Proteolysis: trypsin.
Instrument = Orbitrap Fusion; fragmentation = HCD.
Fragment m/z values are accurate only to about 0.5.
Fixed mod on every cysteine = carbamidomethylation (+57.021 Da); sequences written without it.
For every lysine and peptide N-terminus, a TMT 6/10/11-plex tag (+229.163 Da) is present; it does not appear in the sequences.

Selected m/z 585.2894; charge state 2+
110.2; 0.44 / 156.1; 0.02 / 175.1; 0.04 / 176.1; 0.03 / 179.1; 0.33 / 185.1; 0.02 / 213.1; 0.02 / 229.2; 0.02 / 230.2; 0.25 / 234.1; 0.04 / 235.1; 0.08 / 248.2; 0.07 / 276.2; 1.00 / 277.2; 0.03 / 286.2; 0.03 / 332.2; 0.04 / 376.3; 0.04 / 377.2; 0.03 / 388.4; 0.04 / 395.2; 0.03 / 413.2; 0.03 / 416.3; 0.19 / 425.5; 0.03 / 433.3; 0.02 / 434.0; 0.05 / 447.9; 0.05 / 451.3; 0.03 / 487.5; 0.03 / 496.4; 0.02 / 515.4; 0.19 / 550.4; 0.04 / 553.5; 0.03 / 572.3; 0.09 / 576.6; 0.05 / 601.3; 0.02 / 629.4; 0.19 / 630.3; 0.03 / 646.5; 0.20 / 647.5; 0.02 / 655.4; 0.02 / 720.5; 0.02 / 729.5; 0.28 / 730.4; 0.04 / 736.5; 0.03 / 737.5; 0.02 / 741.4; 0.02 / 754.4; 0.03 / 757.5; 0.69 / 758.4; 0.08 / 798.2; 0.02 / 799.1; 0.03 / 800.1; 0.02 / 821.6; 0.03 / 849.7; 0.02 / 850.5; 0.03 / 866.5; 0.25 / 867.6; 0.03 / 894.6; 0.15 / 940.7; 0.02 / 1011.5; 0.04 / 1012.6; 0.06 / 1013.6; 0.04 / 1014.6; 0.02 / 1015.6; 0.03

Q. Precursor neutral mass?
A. Computed: 1168.564 Da. Method: (m/z − 1.00728) × 2.

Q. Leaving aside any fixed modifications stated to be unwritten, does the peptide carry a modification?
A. No reportable modification.

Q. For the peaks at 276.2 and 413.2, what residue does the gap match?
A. The two peaks differ by 137.0; this matches histidine (H), residue mass 137.1.

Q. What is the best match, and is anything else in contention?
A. WVGGQHPC (very high, 99%)

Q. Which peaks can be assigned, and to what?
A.
ion	m/z
imm H	110.2
y1	179.1
y2	276.2
a1	388.4
y3-H2O	395.2
y3	413.2
b1	416.3
b2	515.4
b3	572.3
b4	629.4
b4 isotope	630.3
y6	655.4
a5	729.5
y7	754.4
b5	757.5
b5 isotope	758.4
a6	866.5
b6	894.6

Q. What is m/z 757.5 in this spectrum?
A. The peak at m/z 757.5 comes from b5, that is, the first 5 residues (WVGGQ), charge 1+.

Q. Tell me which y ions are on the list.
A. y1, y2, y3, y6 and y7.